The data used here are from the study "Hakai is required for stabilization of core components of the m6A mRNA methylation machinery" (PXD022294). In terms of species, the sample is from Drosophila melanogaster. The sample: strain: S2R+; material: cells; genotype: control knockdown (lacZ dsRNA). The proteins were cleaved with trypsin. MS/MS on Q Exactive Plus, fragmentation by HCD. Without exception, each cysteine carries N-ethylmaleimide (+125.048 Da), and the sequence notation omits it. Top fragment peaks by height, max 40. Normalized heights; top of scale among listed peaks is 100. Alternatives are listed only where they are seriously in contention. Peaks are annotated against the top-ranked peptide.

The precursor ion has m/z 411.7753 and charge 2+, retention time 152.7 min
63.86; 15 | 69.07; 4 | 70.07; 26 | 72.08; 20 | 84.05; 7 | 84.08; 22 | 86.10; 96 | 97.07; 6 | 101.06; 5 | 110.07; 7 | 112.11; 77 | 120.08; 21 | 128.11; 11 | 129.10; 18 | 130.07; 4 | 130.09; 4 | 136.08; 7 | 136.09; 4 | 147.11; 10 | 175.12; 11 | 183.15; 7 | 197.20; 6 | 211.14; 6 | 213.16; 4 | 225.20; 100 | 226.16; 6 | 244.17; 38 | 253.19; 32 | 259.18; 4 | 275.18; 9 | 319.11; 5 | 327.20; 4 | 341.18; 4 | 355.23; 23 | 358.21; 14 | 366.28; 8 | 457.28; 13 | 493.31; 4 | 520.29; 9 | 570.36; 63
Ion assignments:
225.20 a2
86.10 immonium L/I
112.11 a1
570.36 y5
244.17 y2
253.19 b2
70.07 immonium P
84.08 immonium K-NH3
72.08 immonium V
129.10 y1-H2O
358.21 y3
457.28 y4
147.11 y1
366.28 b3
226.16 y2-H2O
213.16 internal LV
130.09 y1-NH3
327.20 internal LVN
341.18 y3-NH3
Peptide call: [Delta:H(2)C(2)]-LLLVNPK
Match probability: 80%
Runners-up: something unlisted (20%)